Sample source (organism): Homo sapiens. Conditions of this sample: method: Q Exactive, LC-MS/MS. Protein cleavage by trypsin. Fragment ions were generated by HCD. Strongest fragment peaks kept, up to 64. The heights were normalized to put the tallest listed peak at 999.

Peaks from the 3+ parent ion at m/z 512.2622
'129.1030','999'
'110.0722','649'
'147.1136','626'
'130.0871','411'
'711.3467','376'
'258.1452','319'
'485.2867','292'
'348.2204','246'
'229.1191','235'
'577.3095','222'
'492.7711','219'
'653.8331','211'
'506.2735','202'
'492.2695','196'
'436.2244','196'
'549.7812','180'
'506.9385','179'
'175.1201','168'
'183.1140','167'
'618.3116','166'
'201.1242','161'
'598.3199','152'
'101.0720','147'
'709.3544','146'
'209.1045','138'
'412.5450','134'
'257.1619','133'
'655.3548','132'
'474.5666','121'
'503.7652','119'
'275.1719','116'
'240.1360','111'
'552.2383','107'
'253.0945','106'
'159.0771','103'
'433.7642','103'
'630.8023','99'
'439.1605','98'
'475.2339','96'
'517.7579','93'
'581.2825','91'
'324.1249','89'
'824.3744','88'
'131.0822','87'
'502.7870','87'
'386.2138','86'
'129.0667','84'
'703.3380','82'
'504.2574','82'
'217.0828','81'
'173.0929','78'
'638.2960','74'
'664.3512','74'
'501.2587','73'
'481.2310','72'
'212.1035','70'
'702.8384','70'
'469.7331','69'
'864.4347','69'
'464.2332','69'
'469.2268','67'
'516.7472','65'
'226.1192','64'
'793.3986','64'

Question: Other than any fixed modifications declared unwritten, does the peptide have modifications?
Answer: Yes, it bears deamidation on N5.

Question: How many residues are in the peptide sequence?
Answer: Its length is 13 residues.

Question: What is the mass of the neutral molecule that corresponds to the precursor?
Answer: Mass (neutral) 1533.765 Da, computed as (m/z − 1.00728) × 3.

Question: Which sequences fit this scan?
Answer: IDAHN(+0.98)TRQPPEQK
Chance of being right: 95%

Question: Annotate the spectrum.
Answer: [(129.1030, "y1-H2O"), (110.0722, "immonium H"), (147.1136, "y1"), (130.0871, "y1-NH3"), (711.3467, "y12²⁺"), (258.1452, "y2-NH3"), (229.1191, "b2"), (492.7711, "y8²⁺+i"), (653.8331, "y11²⁺"), (492.2695, "y8²⁺"), (436.2244, "y11³⁺"), (549.7812, "y9²⁺"), (618.3116, "y10²⁺"), (201.1242, "a2"), (598.3199, "y5"), (101.0720, "immonium Q"), (709.3544, "y6-NH3"), (209.1045, "AH internal"), (412.5450, "y10³⁺"), (257.1619, "y2-H2O"), (474.5666, "y12³⁺"), (275.1719, "y2"), (552.2383, "b5"), (253.0945, "HN(+0.98) internal"), (630.8023, "b11²⁺"), (439.1605, "DAHN(+0.98) internal"), (517.7579, "b9²⁺"), (581.2825, "y5-NH3"), (386.2138, "TRQ internal"), (703.3380, "y12-NH3²⁺+i"), (217.0828, "N(+0.98)T internal"), (501.2587, "y4"), (702.8384, "y12-NH3²⁺"), (469.7331, "b8²⁺+i"), (469.2268, "b8²⁺"), (226.1192, "QP internal")]